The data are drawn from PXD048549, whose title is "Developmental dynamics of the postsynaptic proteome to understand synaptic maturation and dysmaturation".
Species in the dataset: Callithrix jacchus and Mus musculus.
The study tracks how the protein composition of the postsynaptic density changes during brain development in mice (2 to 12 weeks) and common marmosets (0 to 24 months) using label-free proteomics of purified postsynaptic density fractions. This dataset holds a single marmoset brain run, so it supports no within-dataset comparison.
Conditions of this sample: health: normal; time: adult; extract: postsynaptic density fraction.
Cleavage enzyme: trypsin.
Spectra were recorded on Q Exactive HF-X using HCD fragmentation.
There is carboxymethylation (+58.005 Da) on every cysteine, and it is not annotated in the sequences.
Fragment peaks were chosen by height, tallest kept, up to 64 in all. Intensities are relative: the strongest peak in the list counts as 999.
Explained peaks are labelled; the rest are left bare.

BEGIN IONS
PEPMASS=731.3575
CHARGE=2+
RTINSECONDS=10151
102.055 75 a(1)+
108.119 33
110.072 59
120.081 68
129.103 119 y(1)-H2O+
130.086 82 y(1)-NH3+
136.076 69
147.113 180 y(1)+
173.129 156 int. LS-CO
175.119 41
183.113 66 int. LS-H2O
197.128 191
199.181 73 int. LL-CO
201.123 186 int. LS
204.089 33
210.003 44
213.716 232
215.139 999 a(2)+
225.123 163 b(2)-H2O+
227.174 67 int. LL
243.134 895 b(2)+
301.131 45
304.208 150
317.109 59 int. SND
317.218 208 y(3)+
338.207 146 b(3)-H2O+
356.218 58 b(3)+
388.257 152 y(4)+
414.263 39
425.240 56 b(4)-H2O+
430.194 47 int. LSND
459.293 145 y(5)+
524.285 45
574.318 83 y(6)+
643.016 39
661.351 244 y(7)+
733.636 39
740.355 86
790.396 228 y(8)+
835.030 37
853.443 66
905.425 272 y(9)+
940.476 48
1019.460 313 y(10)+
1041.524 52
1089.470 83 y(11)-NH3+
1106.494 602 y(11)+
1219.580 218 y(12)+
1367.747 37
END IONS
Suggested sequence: ELLSNDESDAAGLK
Estimated probability: 99%
Alternatives: none found
PTMs: none; Precursor error: +0.7 ppm; Intensity explained: 80%; Bonds covered: 11 of 13; Protein's organism: Callithrix jacchus